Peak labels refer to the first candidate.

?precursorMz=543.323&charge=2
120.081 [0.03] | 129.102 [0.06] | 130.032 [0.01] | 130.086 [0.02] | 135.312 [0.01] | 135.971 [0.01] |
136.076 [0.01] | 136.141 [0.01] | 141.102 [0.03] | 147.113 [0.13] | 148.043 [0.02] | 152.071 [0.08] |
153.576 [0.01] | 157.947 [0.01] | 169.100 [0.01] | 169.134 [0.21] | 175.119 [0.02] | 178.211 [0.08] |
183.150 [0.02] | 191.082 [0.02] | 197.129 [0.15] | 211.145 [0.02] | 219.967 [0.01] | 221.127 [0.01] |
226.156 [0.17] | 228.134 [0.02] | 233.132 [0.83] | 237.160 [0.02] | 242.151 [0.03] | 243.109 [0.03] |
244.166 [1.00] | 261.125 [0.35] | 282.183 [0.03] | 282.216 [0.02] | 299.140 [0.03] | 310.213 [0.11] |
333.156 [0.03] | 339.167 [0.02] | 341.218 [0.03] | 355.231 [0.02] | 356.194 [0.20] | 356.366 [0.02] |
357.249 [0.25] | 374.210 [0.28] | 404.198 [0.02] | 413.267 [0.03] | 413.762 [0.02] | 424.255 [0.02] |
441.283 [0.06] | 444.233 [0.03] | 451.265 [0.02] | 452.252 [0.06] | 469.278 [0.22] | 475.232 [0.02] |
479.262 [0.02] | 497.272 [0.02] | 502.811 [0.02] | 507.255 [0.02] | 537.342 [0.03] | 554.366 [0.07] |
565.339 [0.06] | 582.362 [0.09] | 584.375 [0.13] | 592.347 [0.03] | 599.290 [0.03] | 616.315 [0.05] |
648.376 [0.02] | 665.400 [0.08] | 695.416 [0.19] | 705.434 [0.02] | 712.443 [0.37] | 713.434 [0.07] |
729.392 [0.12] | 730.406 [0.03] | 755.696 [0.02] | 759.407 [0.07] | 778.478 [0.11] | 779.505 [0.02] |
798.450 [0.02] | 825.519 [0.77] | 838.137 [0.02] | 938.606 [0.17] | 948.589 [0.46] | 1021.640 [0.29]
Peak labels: y1 = 147.113, y2 = 244.166, y3 = 357.249, y5 = 584.375, y6 = 712.443, y7 = 825.519, y7++ = 413.267, y8 = 938.606, b2 = 261.125, b3 = 374.210, b5 = 616.315, b6 = 729.392, y1-H2O = 129.102, y1-NH3 = 130.086, y2-H2O = 226.156, y6-NH3 = 695.416, b2-CH4SO = 197.129, b3-CH4SO = 310.213, b3-H2O = 356.194, b5-NH3 = 599.290, b6-CH4SO = 665.400, b7-CH4SO = 778.478, a2 = 233.132, internal-LP-CO = 183.150, internal-LP = 211.145, internal-NL = 228.134, internal-LQ = 242.151, internal-QN = 243.109, internal-NLL = 341.218, internal-LLQN = 469.278
Top hit: M(+15.99)LLQNLLPK
ID confidence: firm
Lower-ranked matches: n/a
Intensity explained: 71%; Backbone bonds with an ion: 8 of 8; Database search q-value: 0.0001; Measured neutral mass: 1084.631 Da; Stretches of unproven order: none

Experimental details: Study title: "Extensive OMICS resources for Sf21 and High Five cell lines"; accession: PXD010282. Species listed for the study: Spodoptera frugiperda and Trichoplusia ni. The proteins were cleaved with trypsin. Fragments with a clear isotope pattern were recalculated as singly charged ions.